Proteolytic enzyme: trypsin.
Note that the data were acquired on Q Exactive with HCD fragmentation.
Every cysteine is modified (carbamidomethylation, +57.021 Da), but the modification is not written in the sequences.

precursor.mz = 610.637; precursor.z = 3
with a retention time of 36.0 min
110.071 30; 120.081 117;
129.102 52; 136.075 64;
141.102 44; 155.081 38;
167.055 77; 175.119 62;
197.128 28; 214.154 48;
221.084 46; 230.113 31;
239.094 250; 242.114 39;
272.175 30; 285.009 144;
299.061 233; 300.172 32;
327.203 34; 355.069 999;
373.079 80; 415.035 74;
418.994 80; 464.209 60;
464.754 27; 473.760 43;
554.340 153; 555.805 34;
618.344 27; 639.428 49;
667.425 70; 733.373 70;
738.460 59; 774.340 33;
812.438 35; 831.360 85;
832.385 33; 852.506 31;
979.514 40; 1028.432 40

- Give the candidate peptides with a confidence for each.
  RAVLNIANM(ox)GYFSSDR, probability 0.99

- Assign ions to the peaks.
  175.119 y1, 464.209 y4, 774.340 y6, 831.360 y7, 554.340 b5, 667.425 b6, 738.460 b7, 852.506 b8, 639.428 a6, 327.203 int. VLN, 120.081 imm(F), 136.075 imm(Y)

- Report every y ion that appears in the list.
  y1, y4, y6 and y7.

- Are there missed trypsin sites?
  1 altogether: after R1.

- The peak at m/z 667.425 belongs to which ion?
  The ion observed at m/z 667.425 is b6. It represents the first 6 residues (RAVLNI), charge 1+.